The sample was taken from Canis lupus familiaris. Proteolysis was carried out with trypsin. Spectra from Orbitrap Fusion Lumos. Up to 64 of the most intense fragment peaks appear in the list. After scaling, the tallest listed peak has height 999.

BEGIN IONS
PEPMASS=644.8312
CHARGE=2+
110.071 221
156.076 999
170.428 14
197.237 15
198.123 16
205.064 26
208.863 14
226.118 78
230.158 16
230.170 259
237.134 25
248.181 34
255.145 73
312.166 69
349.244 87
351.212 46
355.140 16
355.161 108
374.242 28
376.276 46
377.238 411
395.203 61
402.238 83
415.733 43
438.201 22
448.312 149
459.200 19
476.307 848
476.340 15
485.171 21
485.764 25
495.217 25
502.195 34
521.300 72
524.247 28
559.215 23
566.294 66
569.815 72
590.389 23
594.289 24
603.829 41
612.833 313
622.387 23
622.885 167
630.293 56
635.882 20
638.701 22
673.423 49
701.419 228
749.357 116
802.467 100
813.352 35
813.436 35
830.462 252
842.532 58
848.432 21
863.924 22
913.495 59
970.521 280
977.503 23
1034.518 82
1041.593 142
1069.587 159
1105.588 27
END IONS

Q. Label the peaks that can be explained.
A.
156.076  y1
255.145  y2
312.166  y3
459.200  y4
813.352  y7
377.238  b1
476.307  b2
701.419  b4
830.462  b5
977.503  b6
1034.518  b7
237.134  y2-H2O
395.203  y4-CH4SO
524.247  y5-CH4SO
749.357  y7-CH4SO
848.432  y8-CH4SO
813.436  b5-NH3
913.495  b6-CH4SO
970.521  b7-CH4SO
1069.587  b8-CH4SO
349.244  a1
448.312  a2
673.423  a4
802.467  a5
612.833  precursor-CH4SO^2
198.123  int(PQ-CO)
205.064  int(M[Oxidation]G)
226.118  int(PQ)
355.161  int(PQE)
502.195  int(PQEM[Oxidation])
559.215  int(PQEM[Oxidation]G)
110.071  H immonium
230.170  tag ion

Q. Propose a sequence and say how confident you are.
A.
- [TMT6plex]-FVPQEM[Oxidation]GVH | 0.99

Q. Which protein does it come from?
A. Filamin B (FLNB, A0A8C0PEU4), residues 2188 to 2196.